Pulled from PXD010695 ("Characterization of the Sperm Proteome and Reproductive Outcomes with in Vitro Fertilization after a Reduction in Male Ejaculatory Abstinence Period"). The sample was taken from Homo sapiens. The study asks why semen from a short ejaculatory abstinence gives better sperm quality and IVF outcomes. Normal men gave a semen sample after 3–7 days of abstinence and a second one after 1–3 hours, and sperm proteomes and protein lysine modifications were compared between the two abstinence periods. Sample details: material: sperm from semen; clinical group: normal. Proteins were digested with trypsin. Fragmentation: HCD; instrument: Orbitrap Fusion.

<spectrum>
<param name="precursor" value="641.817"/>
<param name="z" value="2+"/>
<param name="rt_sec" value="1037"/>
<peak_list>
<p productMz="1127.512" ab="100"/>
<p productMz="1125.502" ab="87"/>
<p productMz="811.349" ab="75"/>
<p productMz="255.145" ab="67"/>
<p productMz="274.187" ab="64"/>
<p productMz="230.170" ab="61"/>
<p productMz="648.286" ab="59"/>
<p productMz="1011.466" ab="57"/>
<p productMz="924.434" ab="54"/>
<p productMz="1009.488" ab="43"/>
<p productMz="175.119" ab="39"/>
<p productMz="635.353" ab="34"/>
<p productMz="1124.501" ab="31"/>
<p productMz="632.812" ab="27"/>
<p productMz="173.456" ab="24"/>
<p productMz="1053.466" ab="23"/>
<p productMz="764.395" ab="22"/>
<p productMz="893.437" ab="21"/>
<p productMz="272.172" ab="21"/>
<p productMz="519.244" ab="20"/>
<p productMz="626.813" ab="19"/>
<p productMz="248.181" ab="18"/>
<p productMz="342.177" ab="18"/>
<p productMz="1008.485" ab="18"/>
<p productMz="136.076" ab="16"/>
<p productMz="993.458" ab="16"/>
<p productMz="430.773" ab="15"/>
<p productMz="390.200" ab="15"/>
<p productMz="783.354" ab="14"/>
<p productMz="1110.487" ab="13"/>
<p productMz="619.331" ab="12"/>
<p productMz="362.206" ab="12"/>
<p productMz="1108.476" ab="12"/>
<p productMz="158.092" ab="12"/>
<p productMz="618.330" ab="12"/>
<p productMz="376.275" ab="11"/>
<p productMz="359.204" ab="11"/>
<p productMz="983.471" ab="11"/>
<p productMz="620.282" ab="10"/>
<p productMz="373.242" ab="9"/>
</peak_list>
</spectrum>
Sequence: (tmt)-C(cam)EEYLSPR [0.99]
Mods: a TMT 6/10/11-plex tag on the N-terminus and carbamidomethylation on C1
Chemical formula: C52[13C]4H88N13[15N]O18S
Theoretical neutral mass: 1281.6226 Da
Bonds covered: 7 of 7
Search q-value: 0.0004
Marked peaks: y1 at 175.119, y2 at 272.172, y3 at 359.204, y5 at 635.353, y6 at 764.395, y7 at 893.437, b1 at 390.200, b2 at 519.244, b3 at 648.286, b4 at 811.349, b5 at 924.434, b6 at 1011.466, y1-NH3 at 158.092, y2-NH3 at 255.145, y3-NH3 at 342.177, y5-NH3 at 618.330, b6-H2O at 993.458, a1 at 362.206, a4 at 783.354, a6 at 983.471, precursor-H2O 2+ at 632.812, Imm-Y at 136.076, whole tag at 230.170